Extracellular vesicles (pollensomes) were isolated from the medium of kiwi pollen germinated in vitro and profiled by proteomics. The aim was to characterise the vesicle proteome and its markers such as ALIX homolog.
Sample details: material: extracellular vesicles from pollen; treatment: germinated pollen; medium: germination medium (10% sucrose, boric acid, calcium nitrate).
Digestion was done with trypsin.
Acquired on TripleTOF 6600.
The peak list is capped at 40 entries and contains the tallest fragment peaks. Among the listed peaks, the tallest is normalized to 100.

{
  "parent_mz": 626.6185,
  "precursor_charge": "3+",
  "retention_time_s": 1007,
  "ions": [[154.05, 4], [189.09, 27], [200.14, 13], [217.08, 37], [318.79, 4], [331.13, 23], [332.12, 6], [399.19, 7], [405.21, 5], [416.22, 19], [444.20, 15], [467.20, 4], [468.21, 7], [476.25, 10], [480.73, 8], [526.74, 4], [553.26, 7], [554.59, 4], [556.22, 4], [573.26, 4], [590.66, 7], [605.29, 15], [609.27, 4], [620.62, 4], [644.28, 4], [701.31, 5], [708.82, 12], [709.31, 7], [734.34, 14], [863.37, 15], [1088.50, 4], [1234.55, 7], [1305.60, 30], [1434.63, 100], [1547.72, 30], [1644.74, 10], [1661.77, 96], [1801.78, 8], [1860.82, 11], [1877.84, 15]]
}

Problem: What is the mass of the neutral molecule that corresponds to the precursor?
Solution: 1876.834 Da, which is the difference m/z − 1.00728 multiplied by 3.

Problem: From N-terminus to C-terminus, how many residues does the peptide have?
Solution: Residues: 16.

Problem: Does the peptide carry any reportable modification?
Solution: No reportable modification.

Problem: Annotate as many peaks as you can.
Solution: y3 +TER 405.21, y4 +A 476.25, y5 +E 605.29, y6 +E 734.34, y7 +E 863.37, y9^2 +NK 553.26, y10 +E 1234.55, y11 +A 1305.60, y12 +E 1434.63, y13 +I 1547.72, y14 +N 1661.77, y14^3 554.59, b2 +SE 217.08, b3 +N 331.13, b4 +I 444.20, b6 +EA 644.28, y9-NH3 1088.50, y10-NH3^2 609.27, y12-H2O^2 708.82, y12-NH3^2 709.31, y14-NH3 1644.74, b5-NH3 556.22, a2 189.09, parent-H2O^3 620.62, parent 1877.84

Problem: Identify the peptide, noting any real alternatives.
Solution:
* SENIEAENKEEEATER: very high, 99%